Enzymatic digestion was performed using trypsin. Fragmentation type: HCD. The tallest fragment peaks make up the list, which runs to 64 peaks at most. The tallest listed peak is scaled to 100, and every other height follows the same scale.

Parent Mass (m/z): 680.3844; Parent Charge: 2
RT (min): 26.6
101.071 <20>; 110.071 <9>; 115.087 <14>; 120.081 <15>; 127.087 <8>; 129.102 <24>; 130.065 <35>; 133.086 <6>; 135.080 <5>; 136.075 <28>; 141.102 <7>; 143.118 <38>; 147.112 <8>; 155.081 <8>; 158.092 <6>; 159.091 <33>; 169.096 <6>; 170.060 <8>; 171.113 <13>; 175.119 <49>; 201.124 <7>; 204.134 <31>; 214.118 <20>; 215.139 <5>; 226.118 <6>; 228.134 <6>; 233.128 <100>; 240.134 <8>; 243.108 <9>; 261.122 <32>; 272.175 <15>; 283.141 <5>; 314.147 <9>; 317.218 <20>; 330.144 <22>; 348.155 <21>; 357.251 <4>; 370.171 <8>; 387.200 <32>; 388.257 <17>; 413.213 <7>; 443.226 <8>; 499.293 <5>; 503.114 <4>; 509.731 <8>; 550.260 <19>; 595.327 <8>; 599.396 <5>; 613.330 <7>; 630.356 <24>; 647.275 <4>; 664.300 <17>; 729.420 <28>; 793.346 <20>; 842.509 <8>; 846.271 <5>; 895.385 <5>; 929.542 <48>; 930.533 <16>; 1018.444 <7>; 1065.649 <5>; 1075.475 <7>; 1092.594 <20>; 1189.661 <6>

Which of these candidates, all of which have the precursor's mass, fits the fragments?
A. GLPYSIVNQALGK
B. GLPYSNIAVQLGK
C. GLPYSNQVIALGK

Choose A, GLPYSIVNQALGK.

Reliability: 99%
Peak assignments: 147.112: y1 | 204.134: y2 | 317.218: y3 | 388.257: y4 | 630.356: y6 | 729.420: y7 | 842.509: y8 | 929.542: y9 | 1092.594: y10 | 1189.661: y11 | 595.327: y11^2 | 171.113: b2 | 129.102: y1-18 | 413.213: b4-18 | 613.330: b6-18 | 143.118: a2 | 314.147: internal-NQA | 330.144: internal-PYS-18 | 348.155: internal-PYS | 101.071: imm. Q | 136.075: imm. Y